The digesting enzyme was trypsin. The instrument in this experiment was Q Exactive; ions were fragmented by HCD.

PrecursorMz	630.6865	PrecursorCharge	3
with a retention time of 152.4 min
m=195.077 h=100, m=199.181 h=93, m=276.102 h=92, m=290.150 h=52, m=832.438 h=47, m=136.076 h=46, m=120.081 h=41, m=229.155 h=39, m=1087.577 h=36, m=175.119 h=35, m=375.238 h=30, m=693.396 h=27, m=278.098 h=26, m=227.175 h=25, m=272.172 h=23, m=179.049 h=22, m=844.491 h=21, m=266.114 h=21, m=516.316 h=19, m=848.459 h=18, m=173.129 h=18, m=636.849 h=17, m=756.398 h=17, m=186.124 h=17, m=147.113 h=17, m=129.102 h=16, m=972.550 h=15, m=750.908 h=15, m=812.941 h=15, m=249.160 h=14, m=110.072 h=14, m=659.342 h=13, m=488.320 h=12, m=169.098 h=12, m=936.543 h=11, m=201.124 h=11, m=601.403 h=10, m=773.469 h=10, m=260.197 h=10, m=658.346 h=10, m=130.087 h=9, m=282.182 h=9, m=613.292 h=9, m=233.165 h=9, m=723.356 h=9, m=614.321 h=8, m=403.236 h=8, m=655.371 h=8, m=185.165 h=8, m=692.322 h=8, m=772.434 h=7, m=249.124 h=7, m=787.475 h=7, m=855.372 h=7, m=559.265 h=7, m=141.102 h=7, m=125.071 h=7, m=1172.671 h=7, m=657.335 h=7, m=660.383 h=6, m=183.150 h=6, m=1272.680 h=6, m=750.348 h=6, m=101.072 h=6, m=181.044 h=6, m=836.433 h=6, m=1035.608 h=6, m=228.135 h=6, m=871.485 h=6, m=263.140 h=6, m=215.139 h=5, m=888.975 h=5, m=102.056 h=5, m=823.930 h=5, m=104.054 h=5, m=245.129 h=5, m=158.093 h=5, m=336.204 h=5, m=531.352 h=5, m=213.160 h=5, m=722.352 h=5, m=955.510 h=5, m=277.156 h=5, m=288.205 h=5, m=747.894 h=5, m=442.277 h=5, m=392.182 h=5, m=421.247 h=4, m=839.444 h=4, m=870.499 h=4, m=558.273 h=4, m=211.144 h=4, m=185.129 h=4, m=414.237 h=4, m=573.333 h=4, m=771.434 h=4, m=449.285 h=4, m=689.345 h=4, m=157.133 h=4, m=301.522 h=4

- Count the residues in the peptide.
  Its length is 16 residues.

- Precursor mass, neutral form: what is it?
  That works out to 1889.038 Da: (m/z − 1.00728) × 3.

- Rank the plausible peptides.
  LIYDLK(+57.02)DQGGELLSLR
Posterior probability: 0.90
Lower-ranked matches: none

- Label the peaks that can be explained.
  175.12 y(1), 288.21 y(2), 375.24 y(3), 488.32 y(4), 601.40 y(5), 787.48 y(7), 844.49 y(8), 972.55 y(9), 1087.58 y(10), 1272.68 y(11), 636.85 y(11)^2, 693.40 y(12)^2, 750.91 y(13)^2, 832.44 y(14)^2, 888.98 y(15)^2, 227.18 b(2), 158.09 y(1)-NH3, 414.24 y(8)-NH3^2, 955.51 y(9)-NH3, 823.93 y(14)-NH3^2, 199.18 a(2), 392.18 IYD internal, 101.07 imm. Q, 102.06 imm. E, 136.08 imm. Y

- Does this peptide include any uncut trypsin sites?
  Zero.